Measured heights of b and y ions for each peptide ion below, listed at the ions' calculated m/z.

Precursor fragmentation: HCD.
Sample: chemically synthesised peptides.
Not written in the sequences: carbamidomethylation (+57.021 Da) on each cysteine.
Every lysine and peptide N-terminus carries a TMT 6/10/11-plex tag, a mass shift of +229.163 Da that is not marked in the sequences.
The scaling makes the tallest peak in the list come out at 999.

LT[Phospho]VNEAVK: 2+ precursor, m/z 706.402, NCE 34
343.254, int 799 b1
376.276, int 999 y1
475.344, int 350 y2
524.268, int 190 b2
546.381, int 539 y3
623.337, int 50 b3
675.424, int 260 y4
737.380, int 60 b4
789.467, int 559 y5
866.422, int 80 b5
888.535, int 709 y6
937.459, int 50 b6
1036.528, int 60 b7

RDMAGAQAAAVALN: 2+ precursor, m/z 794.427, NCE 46
133.061, int 150 y1
246.145, int 30 y2
386.271, int 50 b1
480.250, int 999 b7++
501.298, int 50 b2
515.769, int 789 b8++
551.287, int 480 b9++
586.806, int 140 b10++
632.339, int 10 b3
636.340, int 10 b11++
703.376, int 20 b4
760.397, int 40 b5
831.434, int 110 b6
959.493, int 80 b7
1030.530, int 40 b8
1101.567, int 30 b9
1172.604, int 40 b10

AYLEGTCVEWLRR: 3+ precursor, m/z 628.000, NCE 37
166.114, int 30 y2++
175.119, int 999 y1
222.656, int 20 y3++
301.207, int 340 b1
315.695, int 519 y4++
331.220, int 70 y2
380.217, int 80 y5++
429.751, int 70 y6++
444.304, int 60 y3
464.271, int 509 b2
509.766, int 90 y7++
560.290, int 40 y8++
577.355, int 569 b3
588.801, int 519 y9++
630.383, int 160 y4
653.322, int 50 y10++
706.397, int 539 b4
709.864, int 100 y11++
759.426, int 100 y5
763.419, int 320 b5
791.396, int 180 y12++
854.440, int 260 b12++
858.494, int 40 y6
1018.525, int 20 y7
1024.497, int 120 b7
1123.566, int 40 b8
1176.594, int 20 y9
1252.608, int 50 b9

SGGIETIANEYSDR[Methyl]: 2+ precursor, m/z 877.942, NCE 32
189.135, int 999 y1
304.162, int 40 y2
317.202, int 230 b1
374.224, int 90 b2
391.194, int 50 y3
431.245, int 160 b3
544.329, int 200 b4
554.257, int 180 y4
673.372, int 230 b5
683.299, int 20 y5
774.419, int 190 b6
797.342, int 40 y6
868.380, int 110 y7
887.504, int 170 b7
958.541, int 100 b8
981.464, int 40 y8
1072.584, int 30 b9
1082.511, int 70 y9
1201.626, int 50 b10
1211.554, int 50 y10
1438.681, int 10 y13
1566.749, int 40 b13

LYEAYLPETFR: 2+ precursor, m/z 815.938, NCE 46
175.119, int 659 y1
322.187, int 160 y2
343.254, int 699 b1
423.235, int 250 y3
506.318, int 340 b2
552.278, int 30 y4
635.360, int 999 b3
649.330, int 230 y5
706.397, int 849 b4
762.414, int 60 y6
869.461, int 300 b5
925.478, int 40 y7
982.545, int 50 b6
996.515, int 90 y8
1125.557, int 30 y9
1288.621, int 40 y10

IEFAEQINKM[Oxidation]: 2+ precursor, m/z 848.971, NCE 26
166.053, int 71 y1
343.254, int 285 b1
472.297, int 321 b2
523.311, int 71 y2
619.365, int 178 b3
637.354, int 214 y3
690.402, int 250 b4
750.438, int 143 y4
766.448, int 999 b9++
819.445, int 392 b5
878.497, int 178 y5
947.504, int 285 b6
1007.539, int 178 y6
1060.588, int 357 b7
1078.576, int 178 y7
1174.631, int 143 b8
1225.645, int 250 y8
1354.687, int 285 y9

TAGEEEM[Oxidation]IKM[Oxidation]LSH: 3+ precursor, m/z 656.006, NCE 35
156.077, int 999 y1
243.109, int 450 y2
331.218, int 70 b1
356.193, int 90 y3
402.255, int 80 b2
430.747, int 30 y5++
459.276, int 80 b3
487.289, int 30 y6++
503.228, int 60 y4
560.806, int 20 y7++
588.319, int 290 b4
625.328, int 20 y8++
717.362, int 320 b5
732.394, int 270 b9++
805.912, int 120 b10++
818.400, int 60 y12++
846.404, int 350 b6
860.486, int 130 y5
862.454, int 70 b11++
905.970, int 120 b12++
973.570, int 20 y6
993.440, int 110 b7
1106.524, int 30 b8

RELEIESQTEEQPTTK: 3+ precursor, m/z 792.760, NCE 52
193.639, int 90 b1++
258.161, int 220 b2++
314.703, int 100 b3++
376.276, int 699 y1
379.224, int 999 b4++
386.271, int 330 b1
435.766, int 160 b5++
477.323, int 569 y2
500.287, int 380 b6++
515.314, int 180 b2
543.803, int 120 b7++
578.371, int 430 y3
607.833, int 80 b8++
628.398, int 110 b3
675.424, int 380 y4
757.441, int 679 b4
870.525, int 80 b5
999.567, int 200 b6
1086.599, int 90 b7
1214.658, int 30 b8

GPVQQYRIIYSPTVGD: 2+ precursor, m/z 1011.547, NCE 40
134.045, int 70 y1
191.066, int 190 y2
287.192, int 999 b1
290.135, int 180 y3
384.244, int 140 b2
391.182, int 50 y4
483.313, int 799 b3
488.235, int 320 y5
586.343, int 320 b8++
611.371, int 859 b4
642.885, int 300 b9++
724.417, int 320 b10++
739.430, int 959 b5
767.933, int 310 b11++
816.459, int 120 b12++
866.983, int 250 b13++
868.454, int 120 y15++
902.493, int 380 b6
1058.594, int 90 b7
1120.600, int 70 y10
1171.678, int 80 b8
1735.901, int 70 y15

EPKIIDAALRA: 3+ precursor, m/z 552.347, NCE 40
246.156, int 100 y2
407.265, int 200 b3++
430.277, int 360 y4
456.266, int 160 b2
463.807, int 280 b4++
501.314, int 949 y5
520.349, int 80 b5++
577.863, int 999 b6++
600.387, int 90 y9++
613.381, int 460 b7++
616.341, int 140 y6
648.900, int 539 b8++
705.442, int 160 b9++
729.425, int 120 y7
842.509, int 100 y8

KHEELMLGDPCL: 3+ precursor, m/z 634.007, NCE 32
132.102, int 40 y1
292.133, int 120 y2
362.747, int 10 b2++
389.185, int 210 y3
427.268, int 40 b3++
491.790, int 130 b4++
548.332, int 250 b5++
587.428, int 20 b1
613.852, int 380 b6++
670.394, int 140 b7++
698.905, int 110 b8++
756.418, int 999 b9++
804.945, int 20 b10++

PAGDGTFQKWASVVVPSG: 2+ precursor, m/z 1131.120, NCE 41
260.124, int 270 y3
359.193, int 30 y4
398.260, int 130 b2
455.282, int 70 b3
570.308, int 599 b4
627.330, int 80 b5
680.885, int 360 b9++
728.378, int 110 b6
773.925, int 330 b10++
809.443, int 450 b11++
852.959, int 999 b12++
875.446, int 90 b7
902.493, int 210 b13++
952.028, int 100 b14++
1003.505, int 150 b8
1546.842, int 50 b10